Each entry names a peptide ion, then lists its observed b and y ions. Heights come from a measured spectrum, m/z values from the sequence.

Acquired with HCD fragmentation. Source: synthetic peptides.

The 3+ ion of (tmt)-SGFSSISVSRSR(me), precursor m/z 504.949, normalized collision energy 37
189.135	41	y(1)
216.638	2	y(3)^2
260.154	6	y(4)^2
276.167	12	y(2)
309.688	9	y(5)^2
317.202	9	b(1)
353.204	15	y(6)^2
374.224	20	b(2)
409.746	8	y(7)^2
432.268	3	y(3)
453.262	8	y(8)^2
496.778	13	y(9)^2
519.300	17	y(4)
521.292	28	b(3)
570.312	8	y(10)^2
598.823	21	y(11)^2
608.324	36	b(4)
618.368	8	y(5)
619.341	14	b(10)^2
662.857	11	b(11)^2
695.356	100	b(5)
705.400	21	y(6)
808.440	11	b(6)
895.472	10	b(7)
905.516	3	y(8)

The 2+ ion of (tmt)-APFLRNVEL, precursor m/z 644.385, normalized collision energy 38
132.102	4	y(1)
261.145	2	y(2)
301.207	100	b(1)
398.260	3	b(2)
407.760	25	b(5)^2
464.782	17	b(6)^2
494.285	1	y(8)^2
514.316	12	b(7)^2
545.328	38	b(3)
578.837	30	b(8)^2
630.357	2	y(5)
658.413	22	b(4)
743.441	3	y(6)
890.509	2	y(7)
987.562	52	y(8)

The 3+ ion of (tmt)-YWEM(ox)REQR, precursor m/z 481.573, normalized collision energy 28
303.178	67	y(2)
368.182	100	y(5)^2
570.771	50	b(6)^2
708.355	67	b(3)

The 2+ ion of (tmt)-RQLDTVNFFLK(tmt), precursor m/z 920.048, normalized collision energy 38
376.276	100	y(1)
386.271	35	b(1)
489.360	34	y(2)
514.330	9	b(2)
528.804	10	b(7)^2
602.338	5	b(8)^2
627.414	6	b(3)
636.428	21	y(3)
727.416	5	y(10)^2
742.441	77	b(4)
783.497	8	y(4)
843.489	7	b(5)
897.540	11	y(5)
942.557	7	b(6)
996.608	5	y(6)
1056.600	4	b(7)
1097.656	13	y(7)
1325.767	4	y(9)

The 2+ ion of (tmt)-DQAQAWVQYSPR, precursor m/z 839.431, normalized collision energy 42
175.119	25	y(1)
272.172	39	y(2)
345.197	100	b(1)
359.204	16	y(3)
473.256	58	b(2)
522.267	13	y(4)
544.293	42	b(3)
650.326	14	y(5)
667.336	3	y(11)^2
672.351	73	b(4)
743.389	94	b(5)
749.394	12	y(6)
929.468	37	b(6)
935.473	12	y(7)
1006.510	12	y(8)
1028.536	15	b(7)
1134.569	6	y(9)
1156.595	5	b(8)
1205.606	8	y(10)
1333.665	17	y(11)
1503.743	2	b(11)

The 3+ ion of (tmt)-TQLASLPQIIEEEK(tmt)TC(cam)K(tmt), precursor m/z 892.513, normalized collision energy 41
331.218	39	b(1)
376.276	22	y(1)
459.276	77	b(2)
497.810	11	y(4)^2
536.306	22	y(2)
562.331	8	y(5)^2
572.361	56	b(3)
626.852	8	y(6)^2
637.354	26	y(3)
643.398	67	b(4)
691.374	6	y(7)^2
730.430	100	b(5)
747.916	5	y(8)^2
804.458	5	y(9)^2
843.514	49	b(6)
868.487	2	y(10)^2
917.013	15	y(11)^2
940.567	1	b(7)
973.555	1	y(12)^2
994.612	9	y(4)
1052.590	1	y(14)^2
1068.625	11	b(8)
1123.655	6	y(5)
1181.709	3	b(9)
1252.697	7	y(6)
1294.793	1	b(10)
1381.740	9	y(7)
1494.824	7	y(8)
1607.908	2	y(9)
1833.019	4	y(11)

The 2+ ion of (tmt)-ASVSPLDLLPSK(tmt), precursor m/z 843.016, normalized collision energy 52
301.207	74	b(1)
376.276	24	y(1)
388.239	100	b(2)
463.308	9	y(2)
487.308	28	b(3)
560.361	21	y(3)
574.340	24	b(4)
673.445	2	y(4)
784.477	2	b(6)
899.504	13	b(7)

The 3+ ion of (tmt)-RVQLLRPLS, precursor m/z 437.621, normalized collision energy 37
106.050	25	y(1)
193.639	25	b(1)^2
219.134	4	y(2)
307.203	33	b(3)^2
316.187	21	y(3)
363.745	75	b(4)^2
386.271	4	b(1)
420.287	71	b(5)^2
472.288	42	y(4)
485.340	46	b(2)
498.337	25	b(6)^2
546.864	8	b(7)^2
585.372	100	y(5)
613.398	8	b(3)
698.456	67	y(6)
726.482	8	b(4)
826.515	25	y(7)
839.566	17	b(5)
925.583	21	y(8)

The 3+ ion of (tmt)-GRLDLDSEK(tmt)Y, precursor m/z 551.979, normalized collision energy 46
182.081	14	y(1)
222.150	36	b(2)^2
287.192	9	b(1)
336.206	100	b(4)^2
392.748	4	b(5)^2
443.293	9	b(2)
450.261	43	b(6)^2
493.777	5	b(7)^2
539.339	65	y(2)
556.377	7	b(3)
558.298	8	b(8)^2
668.382	12	y(3)
671.404	23	b(4)
755.414	28	y(4)
784.488	8	b(5)
870.441	12	y(5)
899.515	31	b(6)
983.525	7	y(6)
986.547	5	b(7)
1098.552	7	y(7)
1115.589	14	b(8)

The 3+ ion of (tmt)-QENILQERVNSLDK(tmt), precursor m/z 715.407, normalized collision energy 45
358.229	40	b(1)
376.276	83	y(1)
487.271	40	b(2)
491.303	25	y(2)
530.819	8	y(7)^2
595.341	3	y(8)^2
601.314	100	b(3)
604.387	12	y(3)
620.846	5	b(8)^2
659.370	2	y(9)^2
670.380	3	b(9)^2
691.419	15	y(4)
714.398	70	b(4)
715.912	3	y(10)^2
727.402	3	b(10)^2
770.918	2	b(11)^2
772.454	2	y(11)^2
805.462	20	y(5)
827.482	38	b(5)
829.475	4	y(12)^2
884.973	9	b(13)^2
893.997	8	y(13)^2
904.530	12	y(6)
955.541	15	b(6)
1060.631	1	y(7)
1084.584	11	b(7)
1189.674	2	y(8)
1339.753	2	b(9)
1430.816	2	y(10)
1540.828	4	b(11)

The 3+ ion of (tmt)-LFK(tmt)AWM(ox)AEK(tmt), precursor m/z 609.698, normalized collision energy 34
343.254	46	b(1)
376.276	42	y(1)
424.294	40	b(3)^2
455.239	3	y(5)^2
459.812	74	b(4)^2
490.323	15	b(2)
505.318	24	y(2)
552.852	100	b(5)^2
576.355	61	y(3)
626.370	28	b(6)^2
661.888	8	b(7)^2
669.386	10	y(7)^2
723.391	13	y(4)
726.410	10	b(8)^2
742.920	21	y(8)^2
847.581	3	b(3)
909.470	5	y(5)
918.618	3	b(4)
980.507	3	y(6)

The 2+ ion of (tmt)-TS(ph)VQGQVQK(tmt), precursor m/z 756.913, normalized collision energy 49
331.218	77	b(1)
376.276	100	y(1)
504.334	64	y(2)
603.403	33	y(3)
731.461	6	y(4)
788.483	17	y(5)
916.541	7	y(6)

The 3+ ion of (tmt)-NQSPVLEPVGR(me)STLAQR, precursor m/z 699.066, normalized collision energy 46
175.119	90	y(1)
303.178	12	y(2)
344.213	65	b(1)
374.215	12	y(3)
451.762	3	y(8)^2
472.272	81	b(2)
487.299	8	y(4)
549.823	23	y(10)^2
559.304	100	b(3)
588.346	12	y(5)
656.357	6	b(4)
675.378	22	y(6)
754.425	5	b(12)^2
755.425	67	b(5)
768.946	4	y(14)^2
868.509	15	b(6)
997.552	12	b(7)

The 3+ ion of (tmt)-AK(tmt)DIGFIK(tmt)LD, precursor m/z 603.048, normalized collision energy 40
247.129	1	y(2)
301.207	5	b(1)
329.736	4	b(2)^2
387.250	100	b(3)^2
443.792	8	b(4)^2
472.302	16	b(5)^2
545.837	26	b(6)^2
602.379	14	b(7)^2
604.387	15	y(3)
658.465	1	b(2)
717.471	6	y(4)
753.968	3	y(9)^2
773.492	7	b(3)
864.539	3	y(5)
886.576	2	b(4)
921.561	10	y(6)
943.598	4	b(5)
1034.645	8	y(7)
1090.666	6	b(6)
1149.672	2	y(8)
1203.750	3	b(7)